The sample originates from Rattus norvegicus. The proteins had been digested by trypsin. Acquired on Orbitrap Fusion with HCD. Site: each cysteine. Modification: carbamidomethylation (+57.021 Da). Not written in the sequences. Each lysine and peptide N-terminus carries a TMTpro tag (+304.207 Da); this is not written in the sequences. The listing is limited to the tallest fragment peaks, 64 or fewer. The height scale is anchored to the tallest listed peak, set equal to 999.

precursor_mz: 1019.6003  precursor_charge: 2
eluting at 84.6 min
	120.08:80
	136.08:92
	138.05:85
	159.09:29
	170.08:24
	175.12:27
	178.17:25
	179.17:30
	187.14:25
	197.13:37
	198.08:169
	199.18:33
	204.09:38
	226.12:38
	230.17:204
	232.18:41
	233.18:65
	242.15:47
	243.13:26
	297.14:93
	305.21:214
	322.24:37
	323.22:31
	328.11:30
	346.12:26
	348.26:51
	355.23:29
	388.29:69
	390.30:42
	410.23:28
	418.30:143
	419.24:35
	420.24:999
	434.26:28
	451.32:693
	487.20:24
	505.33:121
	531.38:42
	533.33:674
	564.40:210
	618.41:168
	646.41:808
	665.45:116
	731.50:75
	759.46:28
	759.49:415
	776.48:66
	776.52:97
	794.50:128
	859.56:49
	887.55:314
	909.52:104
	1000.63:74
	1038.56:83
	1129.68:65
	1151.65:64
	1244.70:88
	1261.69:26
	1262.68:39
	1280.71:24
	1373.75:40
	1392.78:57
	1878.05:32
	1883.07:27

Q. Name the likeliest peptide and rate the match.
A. DLLLQLEDETLK
Certainty: 0.99
Competing matches: none in contention

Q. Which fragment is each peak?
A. internal LQ (242.15), internal LE (243.13), intact tag (305.21), internal DET-H2O (328.11), internal DET (346.12), internal LLQ (355.23), b1+ (420.24), y1+ (451.32), internal LEDE (487.20), a2+ (505.33), b2+ (533.33), y2+ (564.40), a3+ (618.41), b3+ (646.41), y3+ (665.45), a4+ (731.50), b4+ (759.49), y4-H2O+ (776.48), y4+ (794.50), a5+ (859.56), b5+ (887.55), y5+ (909.52), b6+ (1000.63), y6+ (1038.56), b7+ (1129.68), y7+ (1151.65), b8+ (1244.70), y8-H2O+ (1261.69), y8-NH3+ (1262.68), b9+ (1373.75), y9+ (1392.78)

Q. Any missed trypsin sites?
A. Missed sites: 0.

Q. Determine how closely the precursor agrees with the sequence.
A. m/z (calc) = 1019.6000; error = +0.3 ppm.